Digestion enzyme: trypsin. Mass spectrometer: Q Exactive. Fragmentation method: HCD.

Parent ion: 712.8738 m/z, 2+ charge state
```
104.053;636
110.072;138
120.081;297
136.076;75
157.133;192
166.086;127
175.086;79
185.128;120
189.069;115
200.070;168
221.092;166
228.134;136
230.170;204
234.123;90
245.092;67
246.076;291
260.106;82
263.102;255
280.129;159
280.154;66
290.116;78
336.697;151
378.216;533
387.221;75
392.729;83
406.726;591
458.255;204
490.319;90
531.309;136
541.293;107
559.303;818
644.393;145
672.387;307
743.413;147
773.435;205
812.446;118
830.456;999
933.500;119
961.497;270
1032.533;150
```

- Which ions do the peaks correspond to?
  y1 +F 166.086; y2 +N 280.129; b3 +[TMT6plex]-GGN 458.255; b4 +T 559.303; b5 +L 672.387; b6 +T 773.435; b7 +G 830.456; b8 +M 961.497; b9 +A 1032.533; y2-NH3 263.102; b4-H2O 541.293; b7-H2O 812.446; a4 531.309; a5 644.393; a8 933.500; int AL-CO 157.133; int AL 185.128; int GM 189.069; int LN 228.134; int GMA 260.106; int TGM 290.116; imm M 104.053; imm F 120.081; cleaved tag 230.170

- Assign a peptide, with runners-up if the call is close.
  - [TMT6plex]-GGNTLTGMALNF, probability 99%

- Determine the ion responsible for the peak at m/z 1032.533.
  Ion b9 is the peak at m/z 1032.533: the first 9 residues (GGNTLTGMA), charge 1+.

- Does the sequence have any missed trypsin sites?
  None were missed.

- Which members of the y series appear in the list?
  y1 and y2.